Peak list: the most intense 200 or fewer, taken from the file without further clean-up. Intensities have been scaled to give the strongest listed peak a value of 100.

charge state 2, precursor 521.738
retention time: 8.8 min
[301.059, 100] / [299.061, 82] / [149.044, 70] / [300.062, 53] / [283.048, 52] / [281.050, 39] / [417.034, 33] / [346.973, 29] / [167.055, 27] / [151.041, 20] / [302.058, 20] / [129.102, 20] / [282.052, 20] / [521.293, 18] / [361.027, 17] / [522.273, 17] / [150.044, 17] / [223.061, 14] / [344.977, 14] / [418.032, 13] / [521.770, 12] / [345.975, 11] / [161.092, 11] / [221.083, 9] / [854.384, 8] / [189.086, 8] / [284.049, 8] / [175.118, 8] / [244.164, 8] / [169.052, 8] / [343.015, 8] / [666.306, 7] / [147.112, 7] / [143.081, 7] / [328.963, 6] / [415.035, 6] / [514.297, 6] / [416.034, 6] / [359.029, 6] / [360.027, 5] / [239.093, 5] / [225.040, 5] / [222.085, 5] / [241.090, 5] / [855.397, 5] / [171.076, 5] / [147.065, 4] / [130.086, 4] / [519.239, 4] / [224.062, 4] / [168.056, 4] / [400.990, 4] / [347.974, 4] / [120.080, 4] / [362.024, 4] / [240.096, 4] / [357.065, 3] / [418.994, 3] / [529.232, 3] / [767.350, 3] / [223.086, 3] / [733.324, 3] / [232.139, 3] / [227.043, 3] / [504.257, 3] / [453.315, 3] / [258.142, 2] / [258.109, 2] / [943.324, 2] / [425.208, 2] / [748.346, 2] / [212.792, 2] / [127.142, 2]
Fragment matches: 147.112: y1 +K; 519.239: y4 +DQE; 666.306: y5 +F; 767.350: y6 +T; 854.384: y7 +S; 189.086: b2 +ST; 129.102: y1-H2O; 130.086: y1-NH3; 258.142: y2-H2O; 171.076: b2-H2O; 258.109: b3-H2O; 161.092: a2; 120.080: immonium F
Leading candidate: STSTFDQEK
P(correct): 0.90
Elemental formula: C43H67N11O19; Share of listed intensity explained: 9%; Cleavages seen: 5 of 8; Observed mass: 1041.461 Da

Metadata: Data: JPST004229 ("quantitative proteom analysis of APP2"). The sample material stems from Arabidopsis thaliana. Digestion protease: trypsin. Mass spectrometer: Orbitrap Exploris 480. Fragmentation method: HCD.